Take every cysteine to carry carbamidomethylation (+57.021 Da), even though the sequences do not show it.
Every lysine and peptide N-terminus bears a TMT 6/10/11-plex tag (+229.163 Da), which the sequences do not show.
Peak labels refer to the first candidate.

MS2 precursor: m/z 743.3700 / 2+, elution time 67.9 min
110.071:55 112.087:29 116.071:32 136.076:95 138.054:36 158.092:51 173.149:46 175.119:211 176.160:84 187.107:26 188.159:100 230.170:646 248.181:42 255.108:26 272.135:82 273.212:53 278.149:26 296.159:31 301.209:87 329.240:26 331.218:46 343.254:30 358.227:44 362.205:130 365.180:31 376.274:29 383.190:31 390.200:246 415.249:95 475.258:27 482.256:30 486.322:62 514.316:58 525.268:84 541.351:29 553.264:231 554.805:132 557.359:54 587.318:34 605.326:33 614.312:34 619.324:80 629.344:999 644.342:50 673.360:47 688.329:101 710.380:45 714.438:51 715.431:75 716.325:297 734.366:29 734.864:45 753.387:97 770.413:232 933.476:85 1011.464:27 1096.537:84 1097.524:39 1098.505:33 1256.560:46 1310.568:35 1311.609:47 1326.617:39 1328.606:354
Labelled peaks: y1 +R (175.119), y4 +SVN (475.258), y6 +PT (673.360), y7 +P (770.413), y8 +Y (933.476), y9 +Y (1096.537), b1 +C (390.200), b2 +Y (553.264), b3 +Y (716.325), b7 (1098.505), b9 +VN (1311.609), y1-NH3 (158.092), y2-NH3 (272.135), y7-NH3 (753.387), a1 (362.205), a2 (525.268), a3 (688.329), parent-H2O++ (734.366), internal-PPT-H2O (278.149), internal-PPT (296.159), internal-PPTS (383.190), internal-PPTSV (482.256), R-NH3 immonium (112.087), Y immonium (136.076), intact tag (230.170), parent-H2O++ isotope (734.864)
Candidate peptides:
  CYYPPTSVNR (prob. 99%)
PTMs: only the fixed ones; Elemental formula: C63[13C]4H101N16[15N]O19S; Precursor mass error: -2.0 ppm; Intensity explained: 49%; Neutral mass: 1484.725 Da; Order not fixed by the main ion series: P5-T6, V8-N9

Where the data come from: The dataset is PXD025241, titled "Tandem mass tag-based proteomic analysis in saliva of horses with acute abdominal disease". The material is from Equus caballus. Experimental condition: material: saliva; mixed conditions: acute abdominal disease and healthy horses with pooled internal standard. Digestion was done with trypsin. The spectra were recorded on Q Exactive Plus.